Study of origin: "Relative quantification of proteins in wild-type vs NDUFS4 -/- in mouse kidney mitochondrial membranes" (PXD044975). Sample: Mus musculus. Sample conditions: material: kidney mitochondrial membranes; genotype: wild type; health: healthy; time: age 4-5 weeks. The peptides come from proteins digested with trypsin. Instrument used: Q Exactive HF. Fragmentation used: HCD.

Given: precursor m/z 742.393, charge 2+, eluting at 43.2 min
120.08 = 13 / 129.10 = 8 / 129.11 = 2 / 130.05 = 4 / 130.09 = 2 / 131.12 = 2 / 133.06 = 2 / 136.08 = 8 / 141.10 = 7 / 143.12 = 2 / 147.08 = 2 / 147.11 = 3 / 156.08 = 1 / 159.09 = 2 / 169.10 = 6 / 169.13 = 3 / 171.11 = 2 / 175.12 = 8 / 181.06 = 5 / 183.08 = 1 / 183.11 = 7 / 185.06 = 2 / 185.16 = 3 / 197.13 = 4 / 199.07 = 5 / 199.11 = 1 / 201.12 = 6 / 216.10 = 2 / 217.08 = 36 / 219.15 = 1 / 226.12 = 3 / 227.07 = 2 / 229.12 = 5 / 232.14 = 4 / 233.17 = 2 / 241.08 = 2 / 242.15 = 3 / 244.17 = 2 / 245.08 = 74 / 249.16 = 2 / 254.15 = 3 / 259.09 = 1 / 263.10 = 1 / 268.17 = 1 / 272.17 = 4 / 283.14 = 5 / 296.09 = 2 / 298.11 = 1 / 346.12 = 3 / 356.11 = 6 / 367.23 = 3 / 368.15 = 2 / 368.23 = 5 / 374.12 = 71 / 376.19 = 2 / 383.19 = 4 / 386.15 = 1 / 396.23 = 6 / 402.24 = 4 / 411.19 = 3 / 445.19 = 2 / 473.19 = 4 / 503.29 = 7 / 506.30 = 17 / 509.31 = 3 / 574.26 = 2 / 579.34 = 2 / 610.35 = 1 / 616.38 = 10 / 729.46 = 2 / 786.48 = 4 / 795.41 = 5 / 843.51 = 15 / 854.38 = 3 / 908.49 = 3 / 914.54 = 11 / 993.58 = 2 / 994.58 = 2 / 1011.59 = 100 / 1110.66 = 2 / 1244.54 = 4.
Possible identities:
1. DEEVPAGGIITGIGR - 99%
Mods: none | Intensity explained: 77% | Bonds covered: 12 of 14 | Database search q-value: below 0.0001 | Protein: Methylcrotonoyl-CoA carboxylase beta chain, mitochondrial (Mccc2, Q3ULD5) | Position in protein: 111-125 | Peptide ends: one end was not made by the enzyme | Order not shown by the fragments: D1-E2, G12-I13
Ion assignments: y11+ (1011.59); b2+ (245.08); b3+ (374.12); a2+ (217.08); y11++ (506.30); y9+ (843.51); y10+ (914.54); y6+ (616.38); y1+ (175.12); y5+ (503.29); int. PA-CO (141.10); int. PAGGI (396.23); int. PA (169.10); b3-H2O+ (356.11); int. EV-CO (201.12); int. PAGG (283.14); int. EV (229.12); y4+ (402.24); y2+ (232.14); b4+ (473.19); y8+ (786.48); int. VP (197.13); int. PAG (226.12); a3+ (346.12); int. PAGGII (509.31); int. VP-CO (169.13); b2-H2O+ (227.07); int. GI-CO (143.12); y12+ (1110.66); y11-H2O+ isotope (994.58); a4+ (445.19); y11-H2O+ (993.58); y7+ (729.46); immonium R (129.11); int. GI (171.11); int. EE-H2O (241.08); int. EE (259.09); int. VPA (268.17)